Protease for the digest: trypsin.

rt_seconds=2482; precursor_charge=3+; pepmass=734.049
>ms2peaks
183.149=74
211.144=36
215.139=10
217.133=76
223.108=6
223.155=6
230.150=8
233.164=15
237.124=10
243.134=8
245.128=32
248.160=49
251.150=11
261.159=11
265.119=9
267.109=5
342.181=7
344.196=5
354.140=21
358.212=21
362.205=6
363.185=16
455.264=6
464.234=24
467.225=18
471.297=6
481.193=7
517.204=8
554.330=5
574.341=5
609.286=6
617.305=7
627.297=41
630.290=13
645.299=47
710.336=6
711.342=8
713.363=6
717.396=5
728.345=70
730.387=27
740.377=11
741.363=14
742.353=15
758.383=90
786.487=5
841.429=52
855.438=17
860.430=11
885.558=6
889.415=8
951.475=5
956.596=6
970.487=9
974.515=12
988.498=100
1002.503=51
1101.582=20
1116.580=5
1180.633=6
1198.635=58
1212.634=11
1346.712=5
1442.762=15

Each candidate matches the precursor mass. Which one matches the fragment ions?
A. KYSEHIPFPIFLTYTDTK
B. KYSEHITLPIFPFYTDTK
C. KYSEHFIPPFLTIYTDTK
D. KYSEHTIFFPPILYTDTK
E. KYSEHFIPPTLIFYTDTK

KYSEHIPFPIFLTYTDTK, candidate A.

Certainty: confident, 99%
Ion assignments: IP-CO internal (183.149), IP internal (211.144), LT internal (215.139), PF-CO internal (217.133), HI-CO internal (223.155), y2-H2O+ (230.150), IF-CO internal (233.164), TY-CO internal (237.124), PF internal (245.128), y2+ (248.160), HI internal (251.150), IF internal (261.159), TY internal (265.119), EH internal (267.109), PFP internal (342.181), FLT-H2O internal (344.196), SEH internal (354.140), IPF internal (358.212), FLT internal (362.205), y3+ (363.185), IPFP internal (455.264), y4+ (464.234), SEHI internal (467.225), PIFL internal (471.297), TYTD internal (481.193), YSEH internal (517.204), y5-H2O+ (609.286), a5+ (617.305), y5+ (627.297), b5+ (645.299), y6-H2O+ (710.336), y12-NH3++ (713.363), y6+ (728.345), a6+ (730.387), b6-H2O+ (740.377), b6-NH3+ (741.363), b6+ (758.383), y7+ (841.429), b7+ (855.438), y8-H2O+ (970.487), a8+ (974.515), y8+ (988.498), b8+ (1002.503), y9+ (1101.582), y10-H2O+ (1180.633), y10+ (1198.635), b10+ (1212.634), y12+ (1442.762)